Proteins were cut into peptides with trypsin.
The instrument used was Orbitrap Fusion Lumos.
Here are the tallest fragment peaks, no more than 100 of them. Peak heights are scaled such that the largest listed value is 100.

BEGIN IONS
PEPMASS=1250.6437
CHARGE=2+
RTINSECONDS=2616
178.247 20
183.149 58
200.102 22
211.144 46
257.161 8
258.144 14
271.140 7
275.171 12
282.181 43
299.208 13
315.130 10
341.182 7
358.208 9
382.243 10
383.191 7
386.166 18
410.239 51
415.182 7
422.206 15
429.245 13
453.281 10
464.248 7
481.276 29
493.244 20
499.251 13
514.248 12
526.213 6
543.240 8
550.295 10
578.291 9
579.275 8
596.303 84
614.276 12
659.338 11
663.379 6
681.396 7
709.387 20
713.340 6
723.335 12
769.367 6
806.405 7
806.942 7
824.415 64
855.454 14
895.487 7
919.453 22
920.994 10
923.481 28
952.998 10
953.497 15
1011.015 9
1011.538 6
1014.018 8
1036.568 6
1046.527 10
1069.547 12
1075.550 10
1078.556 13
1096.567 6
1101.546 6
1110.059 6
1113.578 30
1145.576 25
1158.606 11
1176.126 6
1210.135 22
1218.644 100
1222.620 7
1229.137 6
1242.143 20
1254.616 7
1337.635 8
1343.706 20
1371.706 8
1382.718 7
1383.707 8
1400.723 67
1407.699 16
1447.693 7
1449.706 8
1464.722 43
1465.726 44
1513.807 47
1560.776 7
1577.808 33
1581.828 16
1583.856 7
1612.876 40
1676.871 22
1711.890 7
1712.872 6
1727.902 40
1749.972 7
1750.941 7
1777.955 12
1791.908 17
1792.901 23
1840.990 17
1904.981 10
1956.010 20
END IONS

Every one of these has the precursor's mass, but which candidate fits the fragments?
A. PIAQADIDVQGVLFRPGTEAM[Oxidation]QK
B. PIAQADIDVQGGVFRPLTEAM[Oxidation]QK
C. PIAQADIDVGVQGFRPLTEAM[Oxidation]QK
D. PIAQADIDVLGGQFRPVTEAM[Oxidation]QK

(D)
Totals of matched b and y ions: 21 for A, 21 for B, 21 for C and 27 for D.

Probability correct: 0.99
Peak assignments:
y2: 275.171
y3: 422.206
y4: 493.244
y6: 723.335
y8: 919.453
y9: 1075.550
y10: 1222.620
y12: 1407.699
y13: 1464.722
y14: 1577.808
y15: 1676.871
y16: 1791.908
y17: 1904.981
y17²⁺: 952.998
y20²⁺: 1110.059
y21²⁺: 1145.576
b2: 211.144
b3: 282.181
b4: 410.239
b5: 481.276
b6: 596.303
b7: 709.387
b8: 824.415
b9: 923.481
b10: 1036.568
b15: 1581.828
b17: 1777.955
y2-H2O: 257.161
y2-NH3: 258.144
y3-CH4SO: 358.208
y4-CH4SO: 429.245
y6-CH4SO: 659.338
y8-CH4SO: 855.454
y12-CH4SO: 1343.706
y13-CH4SO: 1400.723
y13-NH3: 1447.693
y14-CH4SO: 1513.807
y14-NH3: 1560.776
y15-CH4SO: 1612.876
y16-CH4SO: 1727.902
y17-CH4SO: 1840.990
y17-CH4SO²⁺: 920.994
y18-CH4SO: 1956.010
y20-NH3²⁺: 1101.546
y21-CH4SO²⁺: 1113.578
b5-NH3: 464.248
b6-H2O: 578.291
b6-NH3: 579.275
b8-H2O: 806.405
a2: 183.149
a4: 382.243
a5: 453.281
a7: 681.396
a9: 895.487
a17: 1749.972
parent-CH4SO²⁺: 1218.644
AQ internal: 200.102
AQA internal: 271.140
QAD internal: 315.130
AQAD internal: 386.166
ADID internal: 415.182
y17²⁺ iso1: 953.497
y13 iso1: 1465.726
y16 iso1: 1792.901